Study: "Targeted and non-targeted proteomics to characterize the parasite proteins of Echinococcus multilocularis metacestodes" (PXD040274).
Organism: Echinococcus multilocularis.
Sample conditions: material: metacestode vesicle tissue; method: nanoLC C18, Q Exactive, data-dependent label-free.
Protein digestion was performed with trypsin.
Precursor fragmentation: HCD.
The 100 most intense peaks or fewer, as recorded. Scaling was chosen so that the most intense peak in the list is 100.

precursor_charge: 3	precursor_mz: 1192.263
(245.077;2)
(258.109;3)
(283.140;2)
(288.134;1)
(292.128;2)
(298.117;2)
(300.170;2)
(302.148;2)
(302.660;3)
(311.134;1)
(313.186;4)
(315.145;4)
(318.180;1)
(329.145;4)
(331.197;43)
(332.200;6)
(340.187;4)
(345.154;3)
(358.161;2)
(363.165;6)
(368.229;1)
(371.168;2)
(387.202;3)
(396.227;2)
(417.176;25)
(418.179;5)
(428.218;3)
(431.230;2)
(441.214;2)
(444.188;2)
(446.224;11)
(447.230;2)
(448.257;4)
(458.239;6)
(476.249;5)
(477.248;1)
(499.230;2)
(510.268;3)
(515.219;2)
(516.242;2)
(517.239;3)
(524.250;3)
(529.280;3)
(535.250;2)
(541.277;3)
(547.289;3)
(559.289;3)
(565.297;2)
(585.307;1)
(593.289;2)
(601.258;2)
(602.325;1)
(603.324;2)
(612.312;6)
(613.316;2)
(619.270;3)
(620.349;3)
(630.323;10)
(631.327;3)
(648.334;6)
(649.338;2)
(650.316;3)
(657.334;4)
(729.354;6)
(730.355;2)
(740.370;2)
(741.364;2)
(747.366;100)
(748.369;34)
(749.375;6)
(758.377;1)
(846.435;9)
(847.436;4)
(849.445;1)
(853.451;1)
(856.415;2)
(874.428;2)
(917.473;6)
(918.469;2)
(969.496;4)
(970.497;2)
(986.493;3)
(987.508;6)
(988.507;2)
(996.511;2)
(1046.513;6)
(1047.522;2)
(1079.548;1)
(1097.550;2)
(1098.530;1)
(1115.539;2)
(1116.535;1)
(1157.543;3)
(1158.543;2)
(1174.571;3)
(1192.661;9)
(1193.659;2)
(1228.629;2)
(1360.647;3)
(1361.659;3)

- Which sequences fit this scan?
  ASFGIATPELPQGLNFTIDELWQEAVPGFDPSK
Confidence: almost certain
Could also be: none

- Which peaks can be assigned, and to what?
  747.366 -> y7, 331.197 -> y3, 748.369 -> y7 iso1, 417.176 -> PGFD internal, 446.224 -> y4, 630.323 -> b7-H2O, 846.435 -> y8, 917.473 -> y9, 749.375 -> y7 iso2, 332.200 -> y3 iso1, 458.239 -> b5-H2O, 729.354 -> y7-H2O, 363.165 -> b4, 987.508 -> b10, 1046.513 -> y10, 648.334 -> b7, 476.249 -> b5, 418.179 -> PGFD internal iso1, 329.145 -> QEA internal, 969.496 -> b10-H2O, 448.257 -> a5, 340.187 -> PEL internal, 313.186 -> y3-H2O, 847.436 -> y8 iso1, 315.145 -> WQ internal, 657.334 -> PQGLNF internal, 1360.647 -> y12, 529.280 -> b6-H2O, 547.289 -> b6, 258.109 -> QE internal, 650.316 -> y6, 1157.543 -> y11-NH3, 345.154 -> b4-H2O, 631.327 -> b7-H2O iso1, 510.268 -> PQGLN internal, 1174.571 -> y11, 1361.659 -> y12 iso1, 970.497 -> b10-H2O iso1, 444.188 -> WQE internal, 1047.522 -> y10 iso1, 302.148 -> PGF internal, 358.161 -> IDE internal, 730.355 -> y7-H2O iso1, 988.507 -> b10 iso1, 649.338 -> b7 iso1, 447.230 -> y4 iso1, 300.170 -> LW internal, 874.428 -> b9, 918.469 -> y9 iso1, 856.415 -> b9-H2O, 283.140 -> PQG internal, 601.258 -> PGFDPS internal, 1158.543 -> y11-NH3 iso1, 292.128 -> SFG internal, 565.297 -> PELPQ internal, 593.289 -> y5, 245.077 -> DE internal, 311.134 -> QEA-H2O internal, 477.248 -> b5 iso1, 288.134 -> b3-H2O, 318.180 -> FGI internal

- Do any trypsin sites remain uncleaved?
  No.